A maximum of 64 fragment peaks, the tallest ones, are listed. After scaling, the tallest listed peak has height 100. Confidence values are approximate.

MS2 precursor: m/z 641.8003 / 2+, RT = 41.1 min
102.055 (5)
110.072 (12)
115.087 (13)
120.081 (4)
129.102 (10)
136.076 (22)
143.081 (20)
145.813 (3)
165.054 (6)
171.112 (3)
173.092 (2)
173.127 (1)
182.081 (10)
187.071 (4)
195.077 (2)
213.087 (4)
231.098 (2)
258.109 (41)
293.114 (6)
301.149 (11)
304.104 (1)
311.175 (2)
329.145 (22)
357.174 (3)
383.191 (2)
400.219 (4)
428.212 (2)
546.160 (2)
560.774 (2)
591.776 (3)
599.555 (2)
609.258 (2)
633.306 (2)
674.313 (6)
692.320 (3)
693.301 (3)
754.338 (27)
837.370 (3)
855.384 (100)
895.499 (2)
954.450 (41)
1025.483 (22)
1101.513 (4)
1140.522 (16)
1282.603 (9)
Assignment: AADAVTGRTEEY 99%
Formula: C53H83N15O22; Explained intensity: 82%; Cleavages seen: 6 of 11; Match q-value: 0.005; Source protein: Serine/threonine-protein kinase WNK1 (WNK1, Q9H4A3); Location: 43-54; Protein's organism: Homo sapiens; Order not shown by the fragments: G7-E11
Ions assigned: 182.081 [y1], 754.338 [y6], 855.384 [y7], 954.450 [y8], 1025.483 [y9], 1140.522 [y10], 143.081 [b2], 258.109 [b3], 329.145 [b4], 428.212 [b5], 1101.513 [b11], 293.114 [y2-H2O], 837.370 [y7-H2O], 115.087 [a2], 301.149 [a4], 400.219 [a5], 171.112 [internal-AV], 187.071 [internal-AD], 213.087 [internal-TE-H2O], 231.098 [internal-TE], 357.174 [internal-ADAV], 102.055 [imm. E], 136.076 [imm. Y]

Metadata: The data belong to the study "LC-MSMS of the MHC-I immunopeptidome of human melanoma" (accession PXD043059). Sample species: Homo sapiens. Sample conditions: extract: MHC class I immunoprecipitated peptides. Sample preparation did not include digestion with a protease. The measurements were made on orbitrap.